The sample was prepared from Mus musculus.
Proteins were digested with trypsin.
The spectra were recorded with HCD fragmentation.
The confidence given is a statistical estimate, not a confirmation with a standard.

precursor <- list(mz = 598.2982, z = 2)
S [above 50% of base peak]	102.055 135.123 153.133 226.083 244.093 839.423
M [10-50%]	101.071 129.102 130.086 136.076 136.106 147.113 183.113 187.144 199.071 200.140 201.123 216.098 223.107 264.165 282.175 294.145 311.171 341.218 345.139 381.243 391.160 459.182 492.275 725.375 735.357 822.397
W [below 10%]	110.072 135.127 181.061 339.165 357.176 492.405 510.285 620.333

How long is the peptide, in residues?
Peptide length = 10 residues.

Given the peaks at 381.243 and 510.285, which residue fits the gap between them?
Between the peaks lies a gap of 129.042, matching glutamate (E), for which the residue mass is 129.043.

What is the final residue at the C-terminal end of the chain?
Lysine, i.e. K.

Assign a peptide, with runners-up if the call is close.
ENINSQEVEK(+6.02)
Reliability: 0.99
Lower-ranked matches: none found

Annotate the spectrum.
101.07 imm. Q
102.06 a1
135.12 y1-H2O
136.11 y1-NH3
153.13 y1
216.10 a2
226.08 b2-H2O
244.09 b2
264.17 y2-H2O
282.18 y2
339.17 b3-H2O
345.14 int(SQE)
357.18 b3
381.24 y3
459.18 int(NSQE)
492.28 y4-H2O
510.29 y4
620.33 y5-H2O
725.38 y6
822.40 y7-NH3
839.42 y7

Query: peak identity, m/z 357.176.
The m/z 357.176 peak is b3, meaning the first 3 residues (ENI), charge 1+.

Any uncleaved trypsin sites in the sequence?
No.

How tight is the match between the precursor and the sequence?
Compared with the calculated m/z (598.2985), the error amounts to -0.4 ppm.

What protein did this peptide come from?
Pinin (Pnn, O35691), residues 446 to 455.